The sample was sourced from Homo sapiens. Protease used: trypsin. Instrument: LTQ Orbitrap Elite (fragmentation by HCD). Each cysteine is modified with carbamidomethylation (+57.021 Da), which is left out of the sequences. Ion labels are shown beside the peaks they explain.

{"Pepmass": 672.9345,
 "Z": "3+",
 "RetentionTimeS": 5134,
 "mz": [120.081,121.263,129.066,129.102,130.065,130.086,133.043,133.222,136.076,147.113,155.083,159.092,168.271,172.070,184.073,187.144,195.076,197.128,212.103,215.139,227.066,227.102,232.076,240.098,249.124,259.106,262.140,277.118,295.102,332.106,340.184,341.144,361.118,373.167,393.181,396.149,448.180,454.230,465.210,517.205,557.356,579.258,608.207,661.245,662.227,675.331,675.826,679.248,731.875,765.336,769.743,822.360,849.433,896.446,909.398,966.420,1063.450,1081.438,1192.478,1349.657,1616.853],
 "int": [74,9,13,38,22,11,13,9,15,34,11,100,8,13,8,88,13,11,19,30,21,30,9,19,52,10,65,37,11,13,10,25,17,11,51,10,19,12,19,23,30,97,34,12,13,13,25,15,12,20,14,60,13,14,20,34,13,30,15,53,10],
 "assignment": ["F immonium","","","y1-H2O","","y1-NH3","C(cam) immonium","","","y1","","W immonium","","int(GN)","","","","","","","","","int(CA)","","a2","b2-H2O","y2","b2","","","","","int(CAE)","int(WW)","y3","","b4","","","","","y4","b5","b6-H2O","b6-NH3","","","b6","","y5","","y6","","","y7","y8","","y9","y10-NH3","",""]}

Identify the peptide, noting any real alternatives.
FEGNCAEQDGSGWWMN(deam)K (prob. 99%)

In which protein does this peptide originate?
Fibrinogen gamma chain (FGG, P02679), residues 348 to 364.